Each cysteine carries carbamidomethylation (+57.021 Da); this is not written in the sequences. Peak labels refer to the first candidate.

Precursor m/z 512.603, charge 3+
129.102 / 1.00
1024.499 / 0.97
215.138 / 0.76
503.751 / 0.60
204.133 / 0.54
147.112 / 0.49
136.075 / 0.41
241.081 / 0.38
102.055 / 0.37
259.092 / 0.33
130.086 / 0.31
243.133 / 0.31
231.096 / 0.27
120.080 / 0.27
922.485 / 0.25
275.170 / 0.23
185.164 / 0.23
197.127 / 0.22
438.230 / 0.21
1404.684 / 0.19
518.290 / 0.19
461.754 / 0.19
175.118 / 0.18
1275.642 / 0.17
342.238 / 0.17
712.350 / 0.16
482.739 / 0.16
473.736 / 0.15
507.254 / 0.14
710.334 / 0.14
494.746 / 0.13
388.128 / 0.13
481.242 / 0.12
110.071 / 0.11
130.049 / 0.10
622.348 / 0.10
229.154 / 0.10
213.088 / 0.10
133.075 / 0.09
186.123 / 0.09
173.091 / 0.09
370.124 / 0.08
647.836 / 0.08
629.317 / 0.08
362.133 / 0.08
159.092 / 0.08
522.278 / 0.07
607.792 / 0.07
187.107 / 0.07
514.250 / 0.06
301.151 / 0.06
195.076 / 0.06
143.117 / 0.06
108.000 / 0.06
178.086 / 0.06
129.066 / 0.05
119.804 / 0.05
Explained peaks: {"y1": 147.112, "y2": 204.133, "y3": 275.170, "y4": 438.230, "y6": 622.348, "y9": 922.485, "y9^2+": 461.754, "y10^2+": 518.290, "b2": 243.133, "y1-H2O": 129.102, "y1-NH3": 130.086, "y2-H2O": 186.123, "y2-NH3": 187.107, "y12-H2O": 1275.642, "y13-H2O": 1404.684, "a2": 215.138, "int. GDK": 301.151, "E immonium": 102.055, "Y immonium": 136.075}
Proposed peptide: IEEELGDKAIYAGK
P(correct): 99%
PTMs: none | Formula: C68H110N16O24 | Share of listed intensity explained: 49% | Backbone bonds with an ion: 8 of 13 | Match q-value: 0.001 | Protein: phosphopyruvate hydratase (DASC09_020680, A0AAV5QIS0)

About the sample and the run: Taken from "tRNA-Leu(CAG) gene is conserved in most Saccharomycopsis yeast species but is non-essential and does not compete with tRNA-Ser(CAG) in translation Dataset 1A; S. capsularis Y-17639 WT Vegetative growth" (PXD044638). Sample from Saccharomycopsis capsularis. Conditions of this sample: strain: NRRL Y-17639; genotype: wild type; material: cells; medium: YPD agar; time: vegetative growth, 3 days. Digestion protease: trypsin. Spectrometer: Q Exactive. Processing: isotope clusters collapsed and converted to charge 1; other peaks left as measured.